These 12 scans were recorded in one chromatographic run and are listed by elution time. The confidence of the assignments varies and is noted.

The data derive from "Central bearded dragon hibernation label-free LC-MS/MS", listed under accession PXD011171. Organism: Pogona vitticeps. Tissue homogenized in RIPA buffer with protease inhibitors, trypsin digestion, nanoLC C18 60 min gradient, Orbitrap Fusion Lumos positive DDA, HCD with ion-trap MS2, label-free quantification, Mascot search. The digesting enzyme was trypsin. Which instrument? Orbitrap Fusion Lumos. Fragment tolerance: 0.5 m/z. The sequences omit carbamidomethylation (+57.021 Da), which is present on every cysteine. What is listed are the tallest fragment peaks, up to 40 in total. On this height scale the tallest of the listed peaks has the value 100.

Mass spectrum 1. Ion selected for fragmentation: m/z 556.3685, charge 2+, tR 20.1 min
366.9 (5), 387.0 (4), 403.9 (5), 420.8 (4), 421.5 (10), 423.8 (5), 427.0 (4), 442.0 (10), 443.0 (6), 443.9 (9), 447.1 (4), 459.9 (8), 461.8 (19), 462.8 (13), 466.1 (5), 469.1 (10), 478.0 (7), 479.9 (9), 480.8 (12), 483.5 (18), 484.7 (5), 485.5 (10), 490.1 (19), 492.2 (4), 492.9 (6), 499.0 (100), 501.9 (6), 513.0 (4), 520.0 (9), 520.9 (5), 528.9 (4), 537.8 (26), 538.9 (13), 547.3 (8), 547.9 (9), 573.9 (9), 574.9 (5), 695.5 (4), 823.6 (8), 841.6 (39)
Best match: KISRKPLAAK
Assignment confidence: outside chance, 30%
Ion assignments: b9 2+ or y9-H2O 2+ = 483.5; b4 = 485.5; y5 = 499.0; b7 = 823.6

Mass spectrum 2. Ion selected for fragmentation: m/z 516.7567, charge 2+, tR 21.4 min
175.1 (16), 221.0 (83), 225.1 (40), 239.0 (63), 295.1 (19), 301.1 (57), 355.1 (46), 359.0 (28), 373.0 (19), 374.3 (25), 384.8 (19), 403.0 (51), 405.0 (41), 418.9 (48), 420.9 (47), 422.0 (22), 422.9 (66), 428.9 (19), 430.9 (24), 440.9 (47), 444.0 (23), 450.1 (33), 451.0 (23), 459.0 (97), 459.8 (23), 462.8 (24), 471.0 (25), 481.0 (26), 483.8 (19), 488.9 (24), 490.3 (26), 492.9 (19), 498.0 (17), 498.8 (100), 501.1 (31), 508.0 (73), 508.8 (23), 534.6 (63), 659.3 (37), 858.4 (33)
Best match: no confident match

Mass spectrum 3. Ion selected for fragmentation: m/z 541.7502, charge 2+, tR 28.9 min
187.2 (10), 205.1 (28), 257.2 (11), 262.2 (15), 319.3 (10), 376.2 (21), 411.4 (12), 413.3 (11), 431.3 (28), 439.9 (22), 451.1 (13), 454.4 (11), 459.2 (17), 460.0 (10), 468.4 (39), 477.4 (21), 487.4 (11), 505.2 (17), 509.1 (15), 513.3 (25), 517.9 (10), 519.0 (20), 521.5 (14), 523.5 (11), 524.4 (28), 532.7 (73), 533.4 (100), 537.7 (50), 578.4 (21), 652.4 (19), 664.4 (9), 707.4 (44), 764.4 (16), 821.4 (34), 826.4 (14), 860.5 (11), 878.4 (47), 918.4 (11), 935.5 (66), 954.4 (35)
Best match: no reliable match

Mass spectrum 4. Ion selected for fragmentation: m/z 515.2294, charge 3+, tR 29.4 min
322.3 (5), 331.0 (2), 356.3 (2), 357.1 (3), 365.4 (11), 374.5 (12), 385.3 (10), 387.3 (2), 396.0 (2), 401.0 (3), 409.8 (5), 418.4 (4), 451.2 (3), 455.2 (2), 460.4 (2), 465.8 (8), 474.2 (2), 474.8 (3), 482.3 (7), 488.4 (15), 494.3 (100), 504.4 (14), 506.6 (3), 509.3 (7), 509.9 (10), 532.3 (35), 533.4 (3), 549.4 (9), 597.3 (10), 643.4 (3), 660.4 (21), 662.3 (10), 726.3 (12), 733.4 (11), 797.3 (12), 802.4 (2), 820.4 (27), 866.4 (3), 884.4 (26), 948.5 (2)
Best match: HSCPDTDSHRFGK
Assignment confidence: outside chance, 25%
Ion assignments: b3 = 385.3; b4 = 482.3; b5 or b10 2+ = 597.3; y11 2+ = 660.4

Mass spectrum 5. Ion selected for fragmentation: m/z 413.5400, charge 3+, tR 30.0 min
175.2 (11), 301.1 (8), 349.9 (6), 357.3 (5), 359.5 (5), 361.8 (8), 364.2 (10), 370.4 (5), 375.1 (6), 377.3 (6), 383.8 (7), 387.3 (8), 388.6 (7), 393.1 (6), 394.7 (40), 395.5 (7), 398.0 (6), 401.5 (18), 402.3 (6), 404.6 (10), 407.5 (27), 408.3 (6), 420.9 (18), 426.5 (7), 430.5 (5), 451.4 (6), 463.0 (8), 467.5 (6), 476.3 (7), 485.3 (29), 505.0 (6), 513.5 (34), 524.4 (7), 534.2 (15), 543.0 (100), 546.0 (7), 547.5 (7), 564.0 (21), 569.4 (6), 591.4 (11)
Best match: GPDECRHIVR
Assignment confidence: secure, 98%
Theoretical neutral mass: 1237.5986 Da | Intensity explained: 43% | Protein: 14 kDa phosphohistidine phosphatase-like (LOC110090928, A0A6J0VCB4) | Organism: Pogona vitticeps
Ion assignments: y1 = 175.2; y3 = 387.3; y9 3+ = 394.7; y6 2+ = 420.9; y7 2+ = 485.3; y4 = 524.4; y8 2+ = 543.0; y9 2+ = 591.4

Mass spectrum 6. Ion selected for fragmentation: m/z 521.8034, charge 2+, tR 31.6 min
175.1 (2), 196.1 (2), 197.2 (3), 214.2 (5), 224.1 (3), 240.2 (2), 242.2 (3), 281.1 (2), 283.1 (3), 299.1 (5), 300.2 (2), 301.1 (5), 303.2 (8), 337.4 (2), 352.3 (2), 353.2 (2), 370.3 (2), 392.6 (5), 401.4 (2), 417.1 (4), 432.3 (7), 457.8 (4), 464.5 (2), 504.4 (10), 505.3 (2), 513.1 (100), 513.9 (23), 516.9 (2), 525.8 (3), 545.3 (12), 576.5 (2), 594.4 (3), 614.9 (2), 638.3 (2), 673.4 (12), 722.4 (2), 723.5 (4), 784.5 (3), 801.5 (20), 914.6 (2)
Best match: QLQKLEQR
Assignment confidence: secure, 99%
Theoretical neutral mass: 1041.5931 Da | Intensity explained: 70%
Ion assignments: y1 = 175.1; a2 = 214.2; b2-H2O = 224.1; b2 = 242.2; y2 = 303.2; b3-NH3 = 353.2; b3 = 370.3; y6 2+ = 401.4; y3 = 432.3; y7 2+ = 457.8; prec-H2O 2+ = 513.1; y4 = 545.3; b5-NH3 = 594.4; y5 = 673.4; b6-H2O = 722.4; b6-NH3 = 723.5; y6-NH3 = 784.5; y6 = 801.5; y7 = 914.6

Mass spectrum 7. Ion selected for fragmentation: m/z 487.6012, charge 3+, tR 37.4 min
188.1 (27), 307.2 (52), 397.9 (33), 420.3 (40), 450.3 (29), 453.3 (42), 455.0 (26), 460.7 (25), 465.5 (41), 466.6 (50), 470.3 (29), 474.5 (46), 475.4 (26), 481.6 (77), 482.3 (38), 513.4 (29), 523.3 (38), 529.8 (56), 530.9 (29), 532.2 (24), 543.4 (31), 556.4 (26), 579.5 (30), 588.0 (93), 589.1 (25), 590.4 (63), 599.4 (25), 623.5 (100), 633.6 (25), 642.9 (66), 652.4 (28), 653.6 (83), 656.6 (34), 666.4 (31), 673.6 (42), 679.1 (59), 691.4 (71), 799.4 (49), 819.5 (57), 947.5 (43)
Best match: NTANIQKTGIICK
Assignment confidence: secure, 99%
Theoretical neutral mass: 1459.7817 Da | Intensity explained: 39% | Protein: Myosin-binding protein C, fast-type isoform X1 (MYBPC2, A0A6J0UT60) | Organism: Pogona vitticeps
Ion assignments: a2 = 188.1; y2 = 307.2; y3 = 420.3; y8 2+ = 474.5; prec-H2O 3+ = 481.6; y10 2+ = 588.0; y5 = 590.4; y11 2+ = 623.5; y6 = 691.4; y7 = 819.5; y8 = 947.5

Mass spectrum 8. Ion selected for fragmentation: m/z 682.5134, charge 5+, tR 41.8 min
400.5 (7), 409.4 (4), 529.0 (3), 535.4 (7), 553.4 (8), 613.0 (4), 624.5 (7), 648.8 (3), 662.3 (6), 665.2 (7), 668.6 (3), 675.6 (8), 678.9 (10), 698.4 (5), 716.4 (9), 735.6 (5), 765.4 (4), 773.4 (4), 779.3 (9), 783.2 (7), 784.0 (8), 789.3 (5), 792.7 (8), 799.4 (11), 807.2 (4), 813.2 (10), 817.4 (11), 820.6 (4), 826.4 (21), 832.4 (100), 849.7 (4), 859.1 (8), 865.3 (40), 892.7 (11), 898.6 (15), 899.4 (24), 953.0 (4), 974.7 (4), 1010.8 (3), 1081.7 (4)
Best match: no confident match

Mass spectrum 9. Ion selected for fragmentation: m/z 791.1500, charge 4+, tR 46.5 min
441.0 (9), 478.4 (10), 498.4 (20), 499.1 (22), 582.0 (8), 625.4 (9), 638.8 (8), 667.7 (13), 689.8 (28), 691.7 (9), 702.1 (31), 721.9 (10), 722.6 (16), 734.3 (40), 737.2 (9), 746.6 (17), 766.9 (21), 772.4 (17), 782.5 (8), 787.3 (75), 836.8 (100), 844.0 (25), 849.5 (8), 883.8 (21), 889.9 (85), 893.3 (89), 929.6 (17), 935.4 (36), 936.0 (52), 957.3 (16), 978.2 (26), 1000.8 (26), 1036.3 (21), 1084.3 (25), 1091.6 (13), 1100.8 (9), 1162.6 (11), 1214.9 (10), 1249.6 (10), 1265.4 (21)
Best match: unassigned

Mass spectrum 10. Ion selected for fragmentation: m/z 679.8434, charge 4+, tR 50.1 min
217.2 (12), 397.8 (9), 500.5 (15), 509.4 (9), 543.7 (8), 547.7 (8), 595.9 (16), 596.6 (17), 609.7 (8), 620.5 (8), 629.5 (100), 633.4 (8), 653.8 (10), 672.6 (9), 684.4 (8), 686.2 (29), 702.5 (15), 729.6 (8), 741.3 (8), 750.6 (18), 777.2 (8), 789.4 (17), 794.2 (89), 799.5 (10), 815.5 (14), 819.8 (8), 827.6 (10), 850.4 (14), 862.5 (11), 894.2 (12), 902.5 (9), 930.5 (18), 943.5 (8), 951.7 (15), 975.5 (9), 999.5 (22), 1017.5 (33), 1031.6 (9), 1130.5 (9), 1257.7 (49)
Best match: no confident match

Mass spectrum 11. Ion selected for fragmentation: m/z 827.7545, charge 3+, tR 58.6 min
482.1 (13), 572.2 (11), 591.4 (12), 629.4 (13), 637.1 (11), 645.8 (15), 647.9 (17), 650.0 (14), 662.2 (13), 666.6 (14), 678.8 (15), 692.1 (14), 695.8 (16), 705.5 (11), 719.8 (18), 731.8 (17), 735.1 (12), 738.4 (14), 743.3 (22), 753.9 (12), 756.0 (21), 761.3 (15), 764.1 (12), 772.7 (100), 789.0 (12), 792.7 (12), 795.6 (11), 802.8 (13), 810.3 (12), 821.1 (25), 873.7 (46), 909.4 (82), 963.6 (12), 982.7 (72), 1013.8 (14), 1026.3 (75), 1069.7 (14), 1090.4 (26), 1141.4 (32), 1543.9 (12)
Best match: EATESFASDPITYRPVAVALDTK
Assignment confidence: probable, 90%
Theoretical neutral mass: 2480.2435 Da | Intensity explained: 57% | Protein: Pyruvate kinase (PKM, A0ABM5EXZ5) | Organism: Pogona vitticeps
Ion assignments: y6-NH3 = 629.4; y21 3+ = 761.3; y14 2+ = 772.7; y15-H2O 2+ = 821.1; y16 2+ = 873.7; y17 2+ = 909.4; y18 2+ = 982.7; y19 2+ = 1026.3; y10 = 1069.7; y20 2+ = 1090.4; y21 2+ = 1141.4; y14 = 1543.9

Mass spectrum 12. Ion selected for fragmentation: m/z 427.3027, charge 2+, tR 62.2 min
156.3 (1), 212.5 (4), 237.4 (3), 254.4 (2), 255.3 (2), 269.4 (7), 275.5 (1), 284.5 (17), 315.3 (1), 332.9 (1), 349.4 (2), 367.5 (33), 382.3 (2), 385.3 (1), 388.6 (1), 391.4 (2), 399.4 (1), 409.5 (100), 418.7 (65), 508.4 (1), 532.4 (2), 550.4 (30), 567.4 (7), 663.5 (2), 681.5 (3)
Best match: RPLVLKK
Assignment confidence: uncertain, 50%
Ion assignments: b2-NH3 = 237.4; b3 = 367.5; prec-H2O 2+ = 418.7